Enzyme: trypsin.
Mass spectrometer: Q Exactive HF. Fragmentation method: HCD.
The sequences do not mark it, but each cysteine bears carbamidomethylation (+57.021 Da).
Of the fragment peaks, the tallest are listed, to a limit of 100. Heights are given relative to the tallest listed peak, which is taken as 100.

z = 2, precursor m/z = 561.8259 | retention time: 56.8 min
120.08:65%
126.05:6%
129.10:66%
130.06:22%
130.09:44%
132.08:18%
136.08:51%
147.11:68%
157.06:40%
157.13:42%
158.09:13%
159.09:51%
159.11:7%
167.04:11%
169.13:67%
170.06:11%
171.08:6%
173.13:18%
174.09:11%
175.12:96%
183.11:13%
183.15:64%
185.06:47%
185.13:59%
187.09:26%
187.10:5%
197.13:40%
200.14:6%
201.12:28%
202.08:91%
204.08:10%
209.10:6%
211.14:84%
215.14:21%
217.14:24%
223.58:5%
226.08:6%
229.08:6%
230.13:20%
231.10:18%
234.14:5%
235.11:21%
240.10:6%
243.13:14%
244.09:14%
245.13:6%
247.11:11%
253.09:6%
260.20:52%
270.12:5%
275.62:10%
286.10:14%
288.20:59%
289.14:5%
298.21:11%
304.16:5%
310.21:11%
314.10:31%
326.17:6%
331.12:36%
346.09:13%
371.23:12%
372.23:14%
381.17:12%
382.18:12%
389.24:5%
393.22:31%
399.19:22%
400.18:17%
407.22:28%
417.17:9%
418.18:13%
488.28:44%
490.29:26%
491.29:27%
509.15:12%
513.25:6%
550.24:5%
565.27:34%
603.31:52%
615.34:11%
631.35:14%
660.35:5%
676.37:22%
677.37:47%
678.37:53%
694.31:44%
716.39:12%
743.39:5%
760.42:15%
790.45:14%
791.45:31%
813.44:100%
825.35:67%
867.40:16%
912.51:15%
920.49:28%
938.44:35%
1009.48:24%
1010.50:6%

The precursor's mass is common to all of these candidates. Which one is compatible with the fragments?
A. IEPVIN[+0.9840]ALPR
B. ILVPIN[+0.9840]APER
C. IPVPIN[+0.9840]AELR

Pick C, IPVPIN[+0.9840]AELR. b and y ions matched: 2 for A, 2 for B and 10 for C.

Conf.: firm
Peak identities:
158.09	y1-NH3+
175.12	y1+
183.15	a2+
211.14	b2+
288.20	y2+
310.21	b3+
326.17	PIN[+0.9840] internal
407.22	y7++
488.28	y4+
603.31	y5+
716.39	y6+
813.44	y7+
912.51	y8+